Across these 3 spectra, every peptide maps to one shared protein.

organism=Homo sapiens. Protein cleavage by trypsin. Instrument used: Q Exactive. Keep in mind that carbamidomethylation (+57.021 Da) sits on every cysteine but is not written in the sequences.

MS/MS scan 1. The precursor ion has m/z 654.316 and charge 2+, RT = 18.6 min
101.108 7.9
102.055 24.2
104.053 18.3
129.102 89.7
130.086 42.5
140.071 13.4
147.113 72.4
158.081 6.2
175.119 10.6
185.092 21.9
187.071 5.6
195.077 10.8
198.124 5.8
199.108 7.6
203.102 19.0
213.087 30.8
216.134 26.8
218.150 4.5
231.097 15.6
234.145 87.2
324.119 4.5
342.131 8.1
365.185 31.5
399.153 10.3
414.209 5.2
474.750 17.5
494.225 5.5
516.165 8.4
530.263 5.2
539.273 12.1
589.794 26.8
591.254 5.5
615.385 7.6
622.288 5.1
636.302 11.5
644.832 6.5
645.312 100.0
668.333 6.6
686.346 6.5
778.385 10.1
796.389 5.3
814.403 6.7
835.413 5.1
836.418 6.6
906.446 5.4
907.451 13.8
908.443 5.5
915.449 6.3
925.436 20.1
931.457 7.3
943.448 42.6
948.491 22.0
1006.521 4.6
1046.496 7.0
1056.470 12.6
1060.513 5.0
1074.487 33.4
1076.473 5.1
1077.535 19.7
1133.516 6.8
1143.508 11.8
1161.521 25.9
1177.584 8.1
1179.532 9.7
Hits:
- ETEGLRQEMSK (99%)
Peak annotations: 147.113 -> y1 | 234.145 -> y2 | 365.185 -> y3 | 494.225 -> y4 | 622.288 -> y5 | 778.385 -> y6 | 948.491 -> y8 | 474.750 -> y8^2 | 1077.535 -> y9 | 539.273 -> y9^2 | 589.794 -> y10^2 | 231.097 -> b2 | 686.346 -> b6 | 814.403 -> b7 | 943.448 -> b8 | 1074.487 -> b9 | 1161.521 -> b10 | 129.102 -> y1-H2O | 130.086 -> y1-NH3 | 216.134 -> y2-H2O | 931.457 -> y8-NH3 | 1060.513 -> y9-NH3 | 530.263 -> y9-H2O^2 | 213.087 -> b2-H2O | 342.131 -> b3-H2O | 399.153 -> b4-H2O | 668.333 -> b6-H2O | 796.389 -> b7-H2O | 925.436 -> b8-H2O | 1056.470 -> b9-H2O | 1143.508 -> b10-H2O | 102.055 -> a1 | 203.102 -> a2 | 915.449 -> a8 | 1046.496 -> a9 | 645.312 -> parent-H2O^2 | 187.071 -> int EG | 414.209 -> int RQE | 101.108 -> Imm-K | 104.053 -> Imm-M

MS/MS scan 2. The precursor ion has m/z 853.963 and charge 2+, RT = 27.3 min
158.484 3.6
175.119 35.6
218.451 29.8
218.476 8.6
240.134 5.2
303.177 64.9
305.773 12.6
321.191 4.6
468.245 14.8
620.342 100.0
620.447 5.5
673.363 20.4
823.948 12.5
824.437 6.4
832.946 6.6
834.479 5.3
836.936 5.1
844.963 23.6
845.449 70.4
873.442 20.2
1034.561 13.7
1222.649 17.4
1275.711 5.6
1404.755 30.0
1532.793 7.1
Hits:
- [-17.0265]-QKVEPLRAELQEGAR (99%)
Peak annotations: 175.119 -> y1 | 303.177 -> y3 | 673.363 -> y6 | 873.442 -> y8 | 620.342 -> y11^2 | 240.134 -> b2 | 468.245 -> b4 | 834.479 -> b7 | 1034.561 -> b9 | 1275.711 -> b11 | 1404.755 -> b12 | 1532.793 -> b14 | 1222.649 -> y11-NH3 | 321.191 -> b3-H2O | 844.963 -> parent-H2O^2 | 845.449 -> parent-NH3^2

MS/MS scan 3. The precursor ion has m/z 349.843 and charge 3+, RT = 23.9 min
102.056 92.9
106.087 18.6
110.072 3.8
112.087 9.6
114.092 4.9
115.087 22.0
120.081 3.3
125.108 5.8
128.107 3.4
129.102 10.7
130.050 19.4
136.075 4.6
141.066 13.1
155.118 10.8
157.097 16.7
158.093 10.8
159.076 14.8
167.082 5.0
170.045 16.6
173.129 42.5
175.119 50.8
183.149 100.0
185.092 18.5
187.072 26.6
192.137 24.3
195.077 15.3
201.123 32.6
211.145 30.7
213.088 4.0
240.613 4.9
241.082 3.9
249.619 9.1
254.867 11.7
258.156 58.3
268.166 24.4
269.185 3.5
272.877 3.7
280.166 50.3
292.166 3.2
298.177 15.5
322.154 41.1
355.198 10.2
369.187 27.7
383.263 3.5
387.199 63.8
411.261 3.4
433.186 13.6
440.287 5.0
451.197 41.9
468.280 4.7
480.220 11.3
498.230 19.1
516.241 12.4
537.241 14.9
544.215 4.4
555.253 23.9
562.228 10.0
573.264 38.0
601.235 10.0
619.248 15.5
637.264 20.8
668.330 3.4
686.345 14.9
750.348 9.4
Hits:
- LSPLGEEM[+15.9949]R (99%)
Peak annotations: 175.119 -> y1 | 322.154 -> y2 | 451.197 -> y3 | 637.264 -> y5 | 750.348 -> y6 | 201.123 -> b2 | 298.177 -> b3 | 411.261 -> b4 | 468.280 -> b5 | 158.093 -> y1-NH3 | 258.156 -> y2-CH4SO | 387.199 -> y3-CH4SO | 433.186 -> y3-H2O | 516.241 -> y4-CH4SO | 562.228 -> y4-H2O | 573.264 -> y5-CH4SO | 619.248 -> y5-H2O | 686.345 -> y6-CH4SO | 280.166 -> b3-H2O | 173.129 -> a2 | 383.263 -> a4 | 440.287 -> a5 | 268.166 -> int PLG | 355.198 -> int SPLG | 102.056 -> Imm-E | 112.087 -> Imm-R-NH3

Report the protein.
Apolipoprotein A-I (APOA1, P02647).

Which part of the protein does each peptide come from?
ETEGLRQEMSK (102-112), QKVEPLRAELQEGAR (141-155), LSPLGEEMR (165-173).

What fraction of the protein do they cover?
35 of 267 residues; coverage 13%.